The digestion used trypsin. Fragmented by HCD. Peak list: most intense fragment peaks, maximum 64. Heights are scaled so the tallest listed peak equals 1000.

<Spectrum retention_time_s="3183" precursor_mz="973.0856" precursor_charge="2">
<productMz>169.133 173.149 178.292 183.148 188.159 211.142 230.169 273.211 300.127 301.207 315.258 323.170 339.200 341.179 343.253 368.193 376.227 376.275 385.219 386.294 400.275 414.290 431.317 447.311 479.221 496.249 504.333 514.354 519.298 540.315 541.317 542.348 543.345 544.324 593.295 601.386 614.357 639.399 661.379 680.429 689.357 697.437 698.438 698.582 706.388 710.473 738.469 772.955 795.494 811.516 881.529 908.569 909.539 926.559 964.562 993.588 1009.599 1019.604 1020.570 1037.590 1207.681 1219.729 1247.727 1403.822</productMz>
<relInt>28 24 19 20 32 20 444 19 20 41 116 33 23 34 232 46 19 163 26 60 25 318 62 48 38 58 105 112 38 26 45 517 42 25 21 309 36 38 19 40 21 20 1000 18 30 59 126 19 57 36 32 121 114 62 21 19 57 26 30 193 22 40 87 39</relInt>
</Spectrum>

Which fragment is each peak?
376.275 is y1; 447.311 is y2; 504.333 is y3; 601.386 is y4; 698.438 is y5; 811.516 is y6; 908.569 is y7; 1403.822 is y12; 343.253 is b1; 414.290 is b2; 542.348 is b3; 639.399 is b4; 738.469 is b5; 795.494 is b6; 909.539 is b7; 1037.590 is b8; 1247.727 is b10; 1019.604 is y8-17; 1020.570 is b8-17; 315.258 is a1; 386.294 is a2; 514.354 is a3; 710.473 is a5; 1009.599 is a8; 1219.729 is a10; 964.562 is parent-17^2; 183.148 is internal PL-28; 211.142 is internal PL; 300.127 is internal GNQ; 323.170 is internal PPGA; 339.200 is internal QPL; 368.193 is internal PVGN; 496.249 is internal PVGNQ; 230.169 is tag ion

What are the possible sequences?
(+229.16)-LAQPVGNQPLPPGAK(+229.16)
Chance of being right: 0.99